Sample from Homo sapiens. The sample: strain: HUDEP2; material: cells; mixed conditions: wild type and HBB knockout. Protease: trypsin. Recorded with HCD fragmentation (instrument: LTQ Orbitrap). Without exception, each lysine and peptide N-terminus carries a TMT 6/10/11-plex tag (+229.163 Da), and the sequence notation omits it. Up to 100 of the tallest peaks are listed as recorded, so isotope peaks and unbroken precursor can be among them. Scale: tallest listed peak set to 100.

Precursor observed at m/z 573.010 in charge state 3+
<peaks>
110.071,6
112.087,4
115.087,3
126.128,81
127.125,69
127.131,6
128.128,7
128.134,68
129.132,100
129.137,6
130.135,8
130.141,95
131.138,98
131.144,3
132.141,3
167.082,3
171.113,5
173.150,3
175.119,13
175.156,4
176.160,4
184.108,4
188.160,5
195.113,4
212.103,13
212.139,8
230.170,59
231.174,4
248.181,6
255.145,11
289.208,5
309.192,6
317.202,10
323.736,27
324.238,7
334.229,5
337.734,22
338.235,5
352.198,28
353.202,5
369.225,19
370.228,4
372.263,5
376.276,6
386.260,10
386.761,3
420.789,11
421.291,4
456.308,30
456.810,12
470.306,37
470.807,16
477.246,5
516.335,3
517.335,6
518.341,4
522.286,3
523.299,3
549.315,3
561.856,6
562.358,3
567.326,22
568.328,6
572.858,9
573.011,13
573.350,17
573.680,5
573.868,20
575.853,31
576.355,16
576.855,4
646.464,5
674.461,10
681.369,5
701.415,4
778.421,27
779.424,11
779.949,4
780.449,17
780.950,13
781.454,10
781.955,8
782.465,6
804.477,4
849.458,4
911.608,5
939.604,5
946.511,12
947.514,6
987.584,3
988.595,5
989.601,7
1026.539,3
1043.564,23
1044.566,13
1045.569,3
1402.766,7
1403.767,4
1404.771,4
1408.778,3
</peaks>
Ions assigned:
- 112.087: imm. R-NH3
- 126.128: reporter
- 127.125: reporter
- 127.131: reporter
- 128.128: reporter
- 128.134: reporter
- 129.132: reporter
- 129.137: reporter
- 130.135: reporter
- 130.141: reporter
- 131.138: reporter
- 131.144: reporter
- 132.141: reporter M+1
- 175.119: y1
- 184.108: internal PN-CO
- 195.113: internal PP
- 212.103: internal PN
- 230.170: tag ion
- 231.174: tag ion M+1
- 255.145: y2-NH3
- 289.208: a1
- 317.202: b1
- 337.734: b2++
- 338.235: b2++ M+1
- 352.198: y3-NH3
- 353.202: y3-NH3 M+1
- 369.225: y3
- 370.228: y3 M+1
- 386.260: b3++
- 386.761: b3++ M+1
- 470.306: b5++
- 470.807: b5++ M+1
- 477.246: internal PPAPN
- 522.286: y10++
- 549.315: y5-H2O
- 567.326: y5
- 568.328: y5 M+1
- 573.011: p+++
- 573.350: p+++ M+1
- 573.680: p+++ M+2
- 575.853: b7++
- 576.355: b7++ M+1
- 576.855: b7++ M+2
- 646.464: a2
- 674.461: b2
- 681.369: y6
- 778.421: y7
- 779.424: y7 M+1
- 849.458: y8
- 911.608: a5
- 939.604: b5
- 946.511: y9
- 947.514: y9 M+1
- 1026.539: y10-NH3
- 1043.564: y10
- 1044.566: y10 M+1
- 1045.569: y10 M+2
Match: SKPPAPNPTPPR
Match confidence: firm
Mods: only the fixed ones | Molecular formula: C72[13C]8H131N19[15N]2O20 | Calculated mass: 1716.0088 Da | Protein match: Dual specificity mitogen-activated protein kinase kinase 3 (MAP2K3, P46734)